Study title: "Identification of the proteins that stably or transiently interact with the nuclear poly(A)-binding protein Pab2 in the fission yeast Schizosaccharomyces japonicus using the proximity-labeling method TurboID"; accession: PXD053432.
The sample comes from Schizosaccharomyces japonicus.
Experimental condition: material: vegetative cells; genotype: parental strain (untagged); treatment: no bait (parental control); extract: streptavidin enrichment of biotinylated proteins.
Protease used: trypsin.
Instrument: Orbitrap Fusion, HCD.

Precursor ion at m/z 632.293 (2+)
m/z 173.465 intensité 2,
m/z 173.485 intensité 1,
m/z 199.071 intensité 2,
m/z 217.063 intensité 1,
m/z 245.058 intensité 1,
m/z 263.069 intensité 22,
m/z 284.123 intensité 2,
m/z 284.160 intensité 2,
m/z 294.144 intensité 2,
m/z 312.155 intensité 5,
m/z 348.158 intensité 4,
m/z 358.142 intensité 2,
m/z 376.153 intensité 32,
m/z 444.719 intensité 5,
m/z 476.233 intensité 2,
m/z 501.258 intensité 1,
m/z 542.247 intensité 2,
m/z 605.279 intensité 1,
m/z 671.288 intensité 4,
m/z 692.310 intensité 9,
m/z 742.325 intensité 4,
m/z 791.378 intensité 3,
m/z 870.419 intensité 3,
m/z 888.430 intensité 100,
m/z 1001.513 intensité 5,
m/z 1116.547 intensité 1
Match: M[+15.9949]DIPVSEEEAK, probability 0.99
Calculated mass: 1262.5700 Da
Intensity explained: 95%
Bonds covered: 7 of 10
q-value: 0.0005
Source protein: Reticulon-like protein (rtn1, B6JZ25)
Residues: 157-167
Order not shown by the fragments: E8-K11
Identified fragments: 199.071 b2-CH4SO; 245.058 b2-H2O; 263.069 b2; 284.160 PVS internal; 312.155 b3-CH4SO; 348.158 a3; 358.142 b3-H2O; 376.153 b3; 444.719 y8^2+; 476.233 y4; 501.258 y9^2+; 542.247 PVSEE internal; 605.279 y5; 671.288 PVSEEE internal; 692.310 y6; 791.378 y7; 870.419 y8-H2O; 888.430 y8; 1001.513 y9; 1116.547 y10